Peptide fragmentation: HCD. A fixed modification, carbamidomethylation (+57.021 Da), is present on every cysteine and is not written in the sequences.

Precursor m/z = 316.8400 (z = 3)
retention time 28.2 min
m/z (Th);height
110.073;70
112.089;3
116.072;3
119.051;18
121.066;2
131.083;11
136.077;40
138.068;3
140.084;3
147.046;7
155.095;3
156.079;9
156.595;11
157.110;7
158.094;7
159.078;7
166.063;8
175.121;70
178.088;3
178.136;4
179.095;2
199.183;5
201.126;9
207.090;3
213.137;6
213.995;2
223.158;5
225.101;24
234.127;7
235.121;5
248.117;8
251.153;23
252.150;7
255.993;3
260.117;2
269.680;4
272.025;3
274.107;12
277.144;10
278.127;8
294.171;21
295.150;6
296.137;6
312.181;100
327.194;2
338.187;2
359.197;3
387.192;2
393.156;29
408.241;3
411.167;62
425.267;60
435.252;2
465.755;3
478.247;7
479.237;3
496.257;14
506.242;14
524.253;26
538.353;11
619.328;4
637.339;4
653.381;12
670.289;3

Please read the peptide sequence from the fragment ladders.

From precursor m/z 316.8400 and charge 3+, the neutral mass comes to 947.498 Da.

y ions read from the C-terminal end; the starting point is water plus a proton (19.018):
y1 175.121: +156.103 = R
y2 312.181: +137.060 = H
y3 425.267: +113.086 = L/I
y4 538.353: +113.086 = L/I
y5 653.381: +115.028 = D
MH+ - last y ion: 295.12 = an unassigned stretch

b series read N-terminus first; origin at a proton (1.007):
b2 225.101: +224.094 = a gap that may be H + S (this step gives no order)
b3 296.137: +71.036 = A
b4 411.167: +115.030 = D
b5 524.253: +113.086 = L/I
b6 637.339: +113.086 = L/I
MH+ less water exceeds the last b ion by 293.16, corresponding to a gap that may be H + R (this step gives no order)

Combined: [224.094]ADLLHR. These steps give only the mass of each gap. I and L are not distinguished.

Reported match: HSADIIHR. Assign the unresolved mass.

224.094 Da is HS, whose residues add up to 224.091.
Calculated mass 947.494 Da; observed 947.498 Da.

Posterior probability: 99%
Peak annotations: 110.073 = imm(H), 112.089 = imm(R-NH3), 131.083 = internal SA-CO, 156.595 = y2++, 157.110 = y1-H2O, 158.094 = y1-NH3, 159.078 = internal SA, 175.121 = y1, 207.090 = b2-H2O, 213.137 = y3++, 223.158 = internal IH-CO, 225.101 = b2, 251.153 = internal IH, 269.680 = y4++, 274.107 = internal SAD, 278.127 = b3-H2O, 294.171 = y2-H2O, 296.137 = b3, 312.181 = y2, 327.194 = y5++, 387.192 = internal SADI, 393.156 = b4-H2O, 408.241 = y3-NH3, 411.167 = b4, 425.267 = y3, 496.257 = a5, 506.242 = b5-H2O, 524.253 = b5, 538.353 = y4, 619.328 = b6-H2O, 637.339 = b6, 653.381 = y5